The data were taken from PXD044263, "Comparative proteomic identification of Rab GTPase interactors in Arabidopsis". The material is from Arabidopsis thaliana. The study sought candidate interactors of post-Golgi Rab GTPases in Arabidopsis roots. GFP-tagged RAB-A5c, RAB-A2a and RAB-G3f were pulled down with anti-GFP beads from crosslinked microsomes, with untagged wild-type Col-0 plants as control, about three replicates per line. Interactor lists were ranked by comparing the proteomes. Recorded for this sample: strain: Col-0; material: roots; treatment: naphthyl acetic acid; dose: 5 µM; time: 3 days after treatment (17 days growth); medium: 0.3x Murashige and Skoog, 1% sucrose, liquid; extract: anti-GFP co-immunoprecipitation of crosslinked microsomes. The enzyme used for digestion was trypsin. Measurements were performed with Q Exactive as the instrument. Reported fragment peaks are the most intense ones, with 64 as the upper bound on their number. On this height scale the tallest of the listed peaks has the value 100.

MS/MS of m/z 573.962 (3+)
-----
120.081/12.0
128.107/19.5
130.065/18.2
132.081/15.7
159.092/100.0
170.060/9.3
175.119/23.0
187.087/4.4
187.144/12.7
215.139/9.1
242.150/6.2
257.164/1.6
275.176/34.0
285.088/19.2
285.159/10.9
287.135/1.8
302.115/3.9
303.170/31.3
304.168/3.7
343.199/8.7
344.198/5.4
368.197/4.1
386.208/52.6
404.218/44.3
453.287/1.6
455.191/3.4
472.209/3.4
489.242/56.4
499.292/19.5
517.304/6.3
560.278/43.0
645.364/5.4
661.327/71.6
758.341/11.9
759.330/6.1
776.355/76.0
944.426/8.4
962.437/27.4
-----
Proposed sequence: [+42.0106]-IFTLQIWDTAGQER - 0.45; [+42.0106]-LFTLQIWDTAGQER - 0.45
I/L variants: identical fragment masses.
Fragment annotation for the first candidate:
- 175.119: y1+
- 489.242: y4+
- 560.278: y5+
- 661.327: y6+
- 776.355: y7+
- 962.437: y8+
- 303.170: b2+
- 404.218: b3+
- 517.304: b4+
- 645.364: b5+
- 287.135: y2-NH3+
- 758.341: y7-H2O+
- 759.330: y7-NH3+
- 944.426: y8-H2O+
- 285.159: b2-H2O+
- 386.208: b3-H2O+
- 499.292: b4-H2O+
- 128.107: a1+
- 275.176: a2+
- 187.144: int. TL-CO
- 215.139: int. TL
- 242.150: int. LQ
- 302.115: int. WD
- 343.199: int. TLQ
- 120.081: F immonium
- 159.092: W immonium